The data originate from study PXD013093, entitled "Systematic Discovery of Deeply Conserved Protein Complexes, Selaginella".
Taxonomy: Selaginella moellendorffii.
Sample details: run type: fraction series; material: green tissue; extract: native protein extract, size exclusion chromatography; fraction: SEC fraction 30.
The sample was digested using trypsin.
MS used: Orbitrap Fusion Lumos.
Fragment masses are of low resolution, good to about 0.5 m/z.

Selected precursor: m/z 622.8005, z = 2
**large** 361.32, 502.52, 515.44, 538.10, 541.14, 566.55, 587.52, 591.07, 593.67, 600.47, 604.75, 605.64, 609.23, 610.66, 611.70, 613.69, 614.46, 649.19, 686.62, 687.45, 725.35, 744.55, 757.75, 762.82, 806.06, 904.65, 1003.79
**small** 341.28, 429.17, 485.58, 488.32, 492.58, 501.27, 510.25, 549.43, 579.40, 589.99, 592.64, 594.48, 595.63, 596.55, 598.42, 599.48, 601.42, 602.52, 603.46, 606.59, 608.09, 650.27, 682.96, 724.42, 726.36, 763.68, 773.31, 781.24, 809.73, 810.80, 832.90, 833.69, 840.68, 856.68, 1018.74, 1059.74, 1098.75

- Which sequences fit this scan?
  (ac)-AGAVM(ox)ELSSGHK
How sure: firm

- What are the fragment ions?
  488.32 → b5
502.52 → y9²⁺
515.44 → y5
538.10 → y10²⁺
566.55 → y11²⁺
613.69 → p-H2O²⁺
904.65 → y8 or b9
1003.79 → y9
1098.75 → b11

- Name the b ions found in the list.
  b5 and b11.

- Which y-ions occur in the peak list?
  y5, y9, y10 and y11.

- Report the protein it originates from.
  NADP-dependent oxidoreductase domain-containing protein (SELMODRAFT_440761, D8RE61), residues 2 to 13.